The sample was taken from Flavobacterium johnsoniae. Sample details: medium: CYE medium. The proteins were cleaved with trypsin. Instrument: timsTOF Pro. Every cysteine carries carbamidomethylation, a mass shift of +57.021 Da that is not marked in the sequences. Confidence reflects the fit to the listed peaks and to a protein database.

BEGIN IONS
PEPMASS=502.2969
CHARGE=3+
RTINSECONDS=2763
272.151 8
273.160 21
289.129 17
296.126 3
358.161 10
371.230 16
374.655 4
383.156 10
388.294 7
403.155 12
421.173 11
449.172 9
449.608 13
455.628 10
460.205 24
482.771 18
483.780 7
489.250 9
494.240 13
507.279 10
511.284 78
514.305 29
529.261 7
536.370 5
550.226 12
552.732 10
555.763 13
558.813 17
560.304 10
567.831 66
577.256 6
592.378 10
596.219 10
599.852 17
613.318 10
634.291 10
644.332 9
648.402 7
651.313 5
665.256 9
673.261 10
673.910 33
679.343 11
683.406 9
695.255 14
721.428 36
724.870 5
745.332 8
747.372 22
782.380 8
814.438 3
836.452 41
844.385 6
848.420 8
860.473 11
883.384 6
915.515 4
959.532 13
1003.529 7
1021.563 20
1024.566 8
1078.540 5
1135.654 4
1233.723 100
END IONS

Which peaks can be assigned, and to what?
y(3) +LKK (388.294) | y(5) +GF (592.378) | y(6) +E (721.428) | y(7) +D (836.452) | y(8) 2+ +K (482.771) | y(9) +G (1021.563) | y(9) 2+ (511.284) | y(10) 2+ +L (567.831) | y(11) +V (1233.723) | y(12) 2+ +I (673.910) | y(12) 3+ (449.608) | b(4) (371.230)

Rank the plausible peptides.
{"TGIVLGKDEGFLKK": "99%"}